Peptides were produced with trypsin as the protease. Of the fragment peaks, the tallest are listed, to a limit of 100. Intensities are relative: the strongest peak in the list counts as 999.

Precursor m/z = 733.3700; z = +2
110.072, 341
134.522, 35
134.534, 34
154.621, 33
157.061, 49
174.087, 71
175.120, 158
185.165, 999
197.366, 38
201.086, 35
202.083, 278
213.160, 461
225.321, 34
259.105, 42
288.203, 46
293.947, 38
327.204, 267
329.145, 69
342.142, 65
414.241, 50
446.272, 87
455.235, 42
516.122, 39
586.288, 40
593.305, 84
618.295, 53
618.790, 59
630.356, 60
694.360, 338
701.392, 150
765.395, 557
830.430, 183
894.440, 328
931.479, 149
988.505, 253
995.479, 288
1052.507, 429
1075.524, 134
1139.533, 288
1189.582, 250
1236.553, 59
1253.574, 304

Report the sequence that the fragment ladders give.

For precursor m/z 733.3700 and charge 2+: neutral mass 1464.725 Da.

The y series goes from the C-terminus, and its starting value is water plus a proton (19.018):
y1 175.120: +156.102 = R
y2 288.203: +113.083 = L/I
y4 446.272: +158.069 = a gap that fits A + S, or G + T (order open)
y5 593.305: +147.033 = M(+15.99)
y6 694.360: +101.055 = T
y7 765.395: +71.035 = A
y8 894.440: +129.045 = E
y9 995.479: +101.039 = T
y10 1052.507: +57.028 = G
y11 1139.533: +87.026 = S
y12 1253.574: +114.041 = N
The whole peptide (MH+) lies 212.16 above the last y ion, matching a gap that fits L/I + V (order open)

Starting from a proton (1.007), the b series reads from the N-terminus:
b2 213.160: +212.153 = a gap that fits L/I + V (order open)
b3 327.204: +114.044 = N
b4 414.241: +87.037 = S

Partial sequence: {212.153}NSGTEATM(+15.99){158.069}LR. L stands for leucine or isoleucine, which have the same mass.

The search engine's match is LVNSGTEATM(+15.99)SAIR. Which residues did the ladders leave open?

Gap 212.153 -> LV (212.152)
Gap 158.069 -> SA (158.069)
Calculated mass 1464.724 Da; observed 1464.725 Da.

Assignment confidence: confident
Fragment annotation: 174.09 [internal NS-CO], 175.12 [y1], 185.17 [a2], 201.09 [internal EA], 202.08 [internal NS], 213.16 [b2], 259.11 [internal NSG], 288.20 [y2], 327.20 [b3], 414.24 [b4], 446.27 [y4], 593.31 [y5], 618.30 [y12-H2O(2+)], 618.79 [y12-NH3(2+)], 630.36 [y6-CH4SO], 694.36 [y6], 701.39 [y7-CH4SO], 765.40 [y7], 894.44 [y8], 988.51 [y10-CH4SO], 995.48 [y9], 1052.51 [y10], 1139.53 [y11], 1189.58 [y12-CH4SO], 1236.55 [y12-NH3], 1253.57 [y12]